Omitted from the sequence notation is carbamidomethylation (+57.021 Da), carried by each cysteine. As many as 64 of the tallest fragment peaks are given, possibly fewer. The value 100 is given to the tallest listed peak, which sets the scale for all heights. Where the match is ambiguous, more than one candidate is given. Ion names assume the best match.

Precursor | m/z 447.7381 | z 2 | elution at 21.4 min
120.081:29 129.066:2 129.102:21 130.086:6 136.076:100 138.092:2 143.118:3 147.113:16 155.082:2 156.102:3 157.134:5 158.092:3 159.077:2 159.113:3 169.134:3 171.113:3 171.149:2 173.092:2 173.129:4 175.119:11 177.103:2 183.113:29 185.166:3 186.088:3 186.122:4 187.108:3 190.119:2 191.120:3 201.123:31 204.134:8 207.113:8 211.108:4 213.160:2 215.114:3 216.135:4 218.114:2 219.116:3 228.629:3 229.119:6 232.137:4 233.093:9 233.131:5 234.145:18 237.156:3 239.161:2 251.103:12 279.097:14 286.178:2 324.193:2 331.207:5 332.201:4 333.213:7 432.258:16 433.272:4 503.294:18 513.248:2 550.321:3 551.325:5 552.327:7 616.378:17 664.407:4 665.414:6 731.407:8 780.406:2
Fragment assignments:
ion	m/z
y1 +R	175.12
y2 +G	232.14
y3 +V	331.21
y4 +T	432.26
y5 +A	503.29
y6 +L	616.38
y7 +D	731.41
b2 +YD	279.10
y1-NH3	158.09
y2-NH3	215.11
a2	251.10
int. AT-H2O	155.08
int. AT	173.09
int. TV-CO	173.13
int. TV-H2O	183.11
int. TV	201.12
int. DL	229.12
int. LAT	286.18
imm(Y)	136.08
Top candidate: YDLATVGR
Estimated probability: 99%
Chemical formula: C39H63N11O13; Precursor error: +1.1 ppm; Share of listed intensity explained: 55%; Order taken from the database: none

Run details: Proteins were subjected to digestion with trypsin. Which instrument and fragmentation? Q Exactive HF and HCD.